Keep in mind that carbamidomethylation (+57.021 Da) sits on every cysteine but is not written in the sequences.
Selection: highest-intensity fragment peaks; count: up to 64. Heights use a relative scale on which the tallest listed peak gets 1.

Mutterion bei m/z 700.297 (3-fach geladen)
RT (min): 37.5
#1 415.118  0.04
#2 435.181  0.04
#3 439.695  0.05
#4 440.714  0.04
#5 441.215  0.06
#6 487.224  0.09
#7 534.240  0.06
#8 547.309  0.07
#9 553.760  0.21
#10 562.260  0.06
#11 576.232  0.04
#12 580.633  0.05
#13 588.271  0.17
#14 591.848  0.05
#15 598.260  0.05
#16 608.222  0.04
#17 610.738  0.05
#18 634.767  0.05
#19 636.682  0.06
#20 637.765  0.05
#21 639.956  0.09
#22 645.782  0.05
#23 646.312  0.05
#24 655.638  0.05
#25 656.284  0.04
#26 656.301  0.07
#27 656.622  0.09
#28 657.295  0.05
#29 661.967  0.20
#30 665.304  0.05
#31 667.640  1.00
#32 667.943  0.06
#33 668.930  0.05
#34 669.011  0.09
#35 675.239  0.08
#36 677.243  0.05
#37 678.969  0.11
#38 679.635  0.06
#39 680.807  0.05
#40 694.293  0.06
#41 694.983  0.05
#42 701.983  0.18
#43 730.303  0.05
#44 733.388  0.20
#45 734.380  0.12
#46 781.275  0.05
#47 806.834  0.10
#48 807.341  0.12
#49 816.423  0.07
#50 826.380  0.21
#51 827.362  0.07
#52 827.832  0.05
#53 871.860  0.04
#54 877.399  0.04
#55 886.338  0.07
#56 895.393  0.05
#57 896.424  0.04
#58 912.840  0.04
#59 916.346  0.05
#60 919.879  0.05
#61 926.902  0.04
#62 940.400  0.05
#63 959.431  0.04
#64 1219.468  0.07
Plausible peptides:
  DNTRPGANS[+79.9663]PEM[+15.9949]WSEAIK | highly likely
Mods: phosphorylation on S9 and oxidation on M12
Theoretical neutral mass: 2097.8827 Da
Explained intensity: 51%
Bonds covered: 7 of 17
Source protein: ATP-dependent RNA helicase DDX1 (DDX1, Q92499)
Species: Homo sapiens
Precursor neutral mass: 2097.869 Da
Order taken from the database: D1-R4, P5-A7, P10-E11, S14-K18
Marked peaks: 667.640 p-H3PO4+++; 553.760 y9++; 826.380 b8+; 733.388 y6+; 588.271 y10-H3PO4++; 807.341 y14++ iso1; 678.969 p-CH4SO+++; 806.834 y14++; 487.224 b4+; 675.239 b12-NH3++; 547.309 y5+; 1219.468 b11+; 816.423 y7-CH4SO+; 694.293 y11++; 634.767 b12-H3PO4++; 680.807 y12-H3PO4++; 895.393 b9-H3PO4+; 440.714 y7++; 926.902 y16-NH3++

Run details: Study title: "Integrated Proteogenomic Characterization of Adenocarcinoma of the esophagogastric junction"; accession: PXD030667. The specimen is from Homo sapiens. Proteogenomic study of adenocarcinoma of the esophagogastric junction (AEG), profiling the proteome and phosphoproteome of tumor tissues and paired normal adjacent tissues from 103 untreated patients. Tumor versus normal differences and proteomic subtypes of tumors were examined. Protease for the digest: trypsin. These spectra were measured on autoflex.